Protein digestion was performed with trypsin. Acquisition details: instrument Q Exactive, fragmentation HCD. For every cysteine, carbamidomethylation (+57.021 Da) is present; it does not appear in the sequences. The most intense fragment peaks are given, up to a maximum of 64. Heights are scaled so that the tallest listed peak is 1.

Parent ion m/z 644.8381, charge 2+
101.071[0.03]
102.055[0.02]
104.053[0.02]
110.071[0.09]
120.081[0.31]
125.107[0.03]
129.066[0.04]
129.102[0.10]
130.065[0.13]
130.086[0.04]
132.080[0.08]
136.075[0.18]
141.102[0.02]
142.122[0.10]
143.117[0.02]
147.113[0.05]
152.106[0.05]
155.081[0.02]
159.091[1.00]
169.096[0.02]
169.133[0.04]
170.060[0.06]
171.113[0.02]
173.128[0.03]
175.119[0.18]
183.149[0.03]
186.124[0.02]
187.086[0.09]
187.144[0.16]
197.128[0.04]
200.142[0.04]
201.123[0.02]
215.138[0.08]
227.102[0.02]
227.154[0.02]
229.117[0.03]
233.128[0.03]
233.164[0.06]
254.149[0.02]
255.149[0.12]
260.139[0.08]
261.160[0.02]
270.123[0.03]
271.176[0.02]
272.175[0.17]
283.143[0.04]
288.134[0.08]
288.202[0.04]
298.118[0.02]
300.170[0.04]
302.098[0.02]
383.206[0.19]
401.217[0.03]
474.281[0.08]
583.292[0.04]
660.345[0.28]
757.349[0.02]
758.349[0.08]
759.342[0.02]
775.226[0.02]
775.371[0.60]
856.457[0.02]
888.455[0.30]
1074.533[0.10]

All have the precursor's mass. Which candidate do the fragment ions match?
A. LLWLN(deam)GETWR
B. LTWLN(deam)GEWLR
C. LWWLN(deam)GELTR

B

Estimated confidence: almost certain
Peak labels:
mz,ion
102.055,E immonium
159.091,W immonium
175.119,y1+
187.144,a2+
197.128,b2-H2O+
201.123,int LN(deam)-CO
215.138,b2+
229.117,int LN(deam)
260.139,int TW-CO
270.123,int TW-H2O
271.176,y2-NH3+
272.175,int WL-CO
288.134,int TW
288.202,y2+
300.170,int WL
302.098,int N(deam)GE
383.206,b3-H2O+
401.217,b3+
474.281,y3+
660.345,y5+
758.349,y6-NH3+
775.371,y6+
888.455,y7+
1074.533,y8+